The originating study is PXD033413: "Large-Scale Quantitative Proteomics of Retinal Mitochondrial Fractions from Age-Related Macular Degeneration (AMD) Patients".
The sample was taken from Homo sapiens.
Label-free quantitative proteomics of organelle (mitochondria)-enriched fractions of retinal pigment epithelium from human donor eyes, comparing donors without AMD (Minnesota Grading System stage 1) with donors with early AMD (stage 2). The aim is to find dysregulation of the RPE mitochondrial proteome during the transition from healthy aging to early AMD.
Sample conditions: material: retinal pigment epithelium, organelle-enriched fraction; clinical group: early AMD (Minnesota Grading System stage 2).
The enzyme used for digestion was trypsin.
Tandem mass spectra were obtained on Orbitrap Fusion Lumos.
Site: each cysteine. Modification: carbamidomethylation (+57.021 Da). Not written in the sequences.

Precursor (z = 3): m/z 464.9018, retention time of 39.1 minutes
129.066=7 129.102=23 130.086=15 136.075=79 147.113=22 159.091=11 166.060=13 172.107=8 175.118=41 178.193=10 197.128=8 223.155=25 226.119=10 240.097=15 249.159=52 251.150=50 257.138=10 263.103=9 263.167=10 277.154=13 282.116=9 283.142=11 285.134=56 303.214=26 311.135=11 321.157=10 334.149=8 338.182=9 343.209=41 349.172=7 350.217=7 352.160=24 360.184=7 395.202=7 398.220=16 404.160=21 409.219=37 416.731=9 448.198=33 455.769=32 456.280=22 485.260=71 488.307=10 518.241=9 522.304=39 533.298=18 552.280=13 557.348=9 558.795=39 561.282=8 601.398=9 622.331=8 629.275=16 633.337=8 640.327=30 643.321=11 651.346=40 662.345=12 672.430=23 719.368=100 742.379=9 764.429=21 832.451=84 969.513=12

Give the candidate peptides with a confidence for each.
#1 CKDPQLEIAYR (0.99)

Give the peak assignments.
  175.118 y1+
  338.182 y2+
  409.219 y3+
  522.304 y4+
  651.346 y5+
  764.429 y6+
  404.160 b3+
  629.275 b5+
  321.157 y2-NH3+
  633.337 y5-H2O+
  136.075 imm Y

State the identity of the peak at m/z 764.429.
The peak at m/z 764.429 is the ion y6+, which here means the last 6 residues (LEIAYR), charge 1+.